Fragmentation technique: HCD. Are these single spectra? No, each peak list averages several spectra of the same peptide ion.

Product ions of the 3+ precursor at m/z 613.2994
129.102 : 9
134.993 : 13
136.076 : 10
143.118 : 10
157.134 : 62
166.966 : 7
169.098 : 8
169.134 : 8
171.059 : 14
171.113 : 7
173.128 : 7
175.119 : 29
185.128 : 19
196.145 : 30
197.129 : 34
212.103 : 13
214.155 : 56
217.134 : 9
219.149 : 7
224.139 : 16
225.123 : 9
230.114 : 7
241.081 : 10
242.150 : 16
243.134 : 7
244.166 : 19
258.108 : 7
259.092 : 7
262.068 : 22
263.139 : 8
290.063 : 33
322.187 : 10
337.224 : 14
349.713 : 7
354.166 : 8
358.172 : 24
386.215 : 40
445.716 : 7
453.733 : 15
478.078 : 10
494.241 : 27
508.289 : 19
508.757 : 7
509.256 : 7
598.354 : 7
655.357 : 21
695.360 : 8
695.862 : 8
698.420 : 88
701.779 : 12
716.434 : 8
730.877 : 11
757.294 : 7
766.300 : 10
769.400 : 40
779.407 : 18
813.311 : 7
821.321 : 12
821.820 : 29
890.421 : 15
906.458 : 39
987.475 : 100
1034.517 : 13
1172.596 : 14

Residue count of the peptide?
Residue count: 15.

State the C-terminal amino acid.
Arginine (R).

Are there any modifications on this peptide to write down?
No, none to report.

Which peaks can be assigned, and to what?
[(175.12, "y1+"), (322.19, "y2+"), (508.29, "y4+"), (655.36, "y5+"), (769.40, "y6+"), (906.46, "y7+"), (453.73, "y7++"), (1034.52, "y8+"), (508.76, "y8-H2O++"), (509.26, "y8-H2O++ iso1")]

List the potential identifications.
KALQECMQHNFSVFR (99%)

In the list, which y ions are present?
y1, y2, y4, y5, y6, y7 and y8.

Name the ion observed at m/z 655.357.
The ion at m/z 655.357 is y5+, corresponding to the last 5 residues (FSVFR), charge 1+.